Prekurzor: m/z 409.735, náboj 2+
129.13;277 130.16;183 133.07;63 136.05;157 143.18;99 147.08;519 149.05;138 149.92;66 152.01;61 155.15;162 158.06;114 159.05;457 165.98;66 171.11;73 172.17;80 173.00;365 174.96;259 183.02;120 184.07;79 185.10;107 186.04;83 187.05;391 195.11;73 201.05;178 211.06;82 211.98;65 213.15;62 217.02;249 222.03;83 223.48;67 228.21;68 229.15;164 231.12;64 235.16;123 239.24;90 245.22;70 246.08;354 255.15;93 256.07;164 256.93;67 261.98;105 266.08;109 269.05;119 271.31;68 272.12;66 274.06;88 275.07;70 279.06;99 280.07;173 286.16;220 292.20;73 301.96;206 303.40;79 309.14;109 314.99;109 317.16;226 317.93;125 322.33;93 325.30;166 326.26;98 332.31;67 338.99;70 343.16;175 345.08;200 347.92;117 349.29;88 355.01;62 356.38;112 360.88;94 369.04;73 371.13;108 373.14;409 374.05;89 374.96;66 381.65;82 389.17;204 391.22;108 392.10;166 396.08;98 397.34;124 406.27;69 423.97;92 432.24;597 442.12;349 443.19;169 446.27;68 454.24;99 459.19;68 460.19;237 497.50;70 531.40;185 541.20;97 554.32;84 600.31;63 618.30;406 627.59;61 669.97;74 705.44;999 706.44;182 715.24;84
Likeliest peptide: ISSVDAVK 99%
Elemental formula: C35H63N9O13; Calculated monoisotopic mass: 817.4545 Da; Matched intensity: 30%; Cleavages seen: 7 of 7; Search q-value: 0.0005; Source protein: Reticulon-like protein (LOC101260015, A0A3Q7G2N3); Residues: 40-47; Taxon: Solanum lycopersicum; Observed mass: 817.455 Da
Explained peaks:
147.08  y1
173.00  a2
183.02  b2-18
201.05  b2
228.21  y2-18
229.15  y2-17
246.08  y2
317.16  y3
432.24  y4
531.40  y5
600.31  y6-18
618.30  y6
705.44  y7
706.44  y7 isotope

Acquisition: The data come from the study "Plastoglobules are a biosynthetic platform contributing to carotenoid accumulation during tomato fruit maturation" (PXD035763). The sample material stems from Solanum lycopersicum. The sample: strain: Micro-Tom; material: fruit plastoglobules. Proteolytic enzyme: trypsin. Instrument = Orbitrap Exploris 480. Fragment m/z values are accurate only to about 0.5.